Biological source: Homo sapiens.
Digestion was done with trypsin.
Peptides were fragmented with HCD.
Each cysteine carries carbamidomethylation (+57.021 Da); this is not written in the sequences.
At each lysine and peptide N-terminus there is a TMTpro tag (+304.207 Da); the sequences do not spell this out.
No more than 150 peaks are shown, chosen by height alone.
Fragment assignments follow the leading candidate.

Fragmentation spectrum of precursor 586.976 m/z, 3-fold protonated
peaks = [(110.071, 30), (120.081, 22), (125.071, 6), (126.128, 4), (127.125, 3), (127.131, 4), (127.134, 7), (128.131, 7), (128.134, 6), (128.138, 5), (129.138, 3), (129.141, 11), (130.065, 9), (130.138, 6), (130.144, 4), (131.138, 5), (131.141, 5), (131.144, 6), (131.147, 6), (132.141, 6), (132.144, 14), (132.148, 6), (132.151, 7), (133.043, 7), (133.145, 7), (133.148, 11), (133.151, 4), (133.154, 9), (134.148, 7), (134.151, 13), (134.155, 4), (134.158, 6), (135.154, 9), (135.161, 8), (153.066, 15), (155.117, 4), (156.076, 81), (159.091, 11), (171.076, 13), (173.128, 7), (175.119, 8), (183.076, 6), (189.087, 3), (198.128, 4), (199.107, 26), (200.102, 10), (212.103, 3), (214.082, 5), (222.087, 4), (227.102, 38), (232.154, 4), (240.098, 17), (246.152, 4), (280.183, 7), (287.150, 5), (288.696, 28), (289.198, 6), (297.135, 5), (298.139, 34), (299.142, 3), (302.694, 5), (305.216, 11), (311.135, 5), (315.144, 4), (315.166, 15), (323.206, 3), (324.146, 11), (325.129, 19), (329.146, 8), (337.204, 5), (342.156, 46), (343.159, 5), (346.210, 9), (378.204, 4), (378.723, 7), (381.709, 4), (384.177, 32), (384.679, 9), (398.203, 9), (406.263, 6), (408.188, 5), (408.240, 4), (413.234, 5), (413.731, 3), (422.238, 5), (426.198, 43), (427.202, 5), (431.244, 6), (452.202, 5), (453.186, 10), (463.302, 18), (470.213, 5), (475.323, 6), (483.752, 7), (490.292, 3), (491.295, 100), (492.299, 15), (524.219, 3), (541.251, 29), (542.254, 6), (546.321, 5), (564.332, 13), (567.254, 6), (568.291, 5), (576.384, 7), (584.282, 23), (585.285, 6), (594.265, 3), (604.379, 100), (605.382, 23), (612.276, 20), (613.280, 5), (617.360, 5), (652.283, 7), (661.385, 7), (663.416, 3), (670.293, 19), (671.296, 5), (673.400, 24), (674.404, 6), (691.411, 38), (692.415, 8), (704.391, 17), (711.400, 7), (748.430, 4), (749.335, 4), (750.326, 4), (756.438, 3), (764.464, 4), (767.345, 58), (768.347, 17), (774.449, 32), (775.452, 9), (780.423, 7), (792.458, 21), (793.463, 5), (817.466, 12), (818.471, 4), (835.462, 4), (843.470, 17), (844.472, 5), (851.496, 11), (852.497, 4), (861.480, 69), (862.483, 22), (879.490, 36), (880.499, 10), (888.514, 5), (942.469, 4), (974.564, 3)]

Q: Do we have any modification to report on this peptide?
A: None.

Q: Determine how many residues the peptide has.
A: Residue count: 12.

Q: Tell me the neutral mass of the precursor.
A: Taking the proton mass 1.00728 off the m/z and then multiplying by 3 gives 1757.906 Da.

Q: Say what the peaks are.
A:
imm. H	110.071
reporter ion	126.128
reporter ion	127.125
reporter ion	127.131
reporter ion	127.134
reporter ion	128.131
reporter ion	128.134
reporter ion	128.138
reporter ion	129.138
reporter ion	129.141
reporter ion	130.138
reporter ion	130.144
reporter ion	131.138
reporter ion	131.141
reporter ion	131.144
reporter ion	131.147
reporter ion	132.141
reporter ion	132.144
reporter ion	132.148
reporter ion	132.151
reporter ion	133.145
reporter ion	133.148
reporter ion	133.151
reporter ion	133.154
reporter ion	134.148
reporter ion	134.151
reporter ion	134.155
reporter ion	134.158
reporter ion	135.154
reporter ion	135.161
y1	156.076
imm. W	159.091
ST-18 internal	171.076
ST internal	189.087
PE-28 internal	199.107
AQ internal	200.102
PE internal	227.102
QW-28 internal	287.150
PEA internal	298.139
PEA internal isotope	299.142
tag ion	305.216
EAQ-18 internal	311.135
QW internal	315.144
y2-18	324.146
EAQ internal	329.146
y2	342.156
y2 isotope	343.159
y6^2+	384.177
y6^2+ isotope	384.679
PEAQ internal	426.198
PEAQ internal isotope	427.202
y3-18	452.202
y3-17	453.186
a1	463.302
y3	470.213
b1	491.295
b1 isotope	492.299
y4-17	524.219
y4	541.251
y4 isotope	542.254
a2	576.384
b2	604.379
b2 isotope	605.382
PEAQW internal	612.276
PEAQW internal isotope	613.280
y5-18	652.283
a3	663.416
y5	670.293
y5 isotope	671.296
b3-18	673.400
b3-18 isotope	674.404
b3	691.411
b3 isotope	692.415
y6-18	749.335
y6-17	750.326
a4	764.464
y6	767.345
y6 isotope	768.347
b4-18	774.449
b4-18 isotope	775.452
b4	792.458
b4 isotope	793.463
a5	851.496
a5 isotope	852.497
b5-18	861.480
b5-18 isotope	862.483
b5	879.490
b5 isotope	880.499
b6-18	974.564

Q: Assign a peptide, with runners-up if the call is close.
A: WLSTSIPEAQWH, probability 0.99

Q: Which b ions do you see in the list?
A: b1, b2, b3, b4 and b5.

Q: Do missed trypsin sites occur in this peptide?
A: Count: 0.

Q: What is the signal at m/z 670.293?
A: It is y5 at m/z 670.293: the last 5 residues (EAQWH), charge 1+.

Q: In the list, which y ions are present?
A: y1, y2, y3, y4, y5 and y6.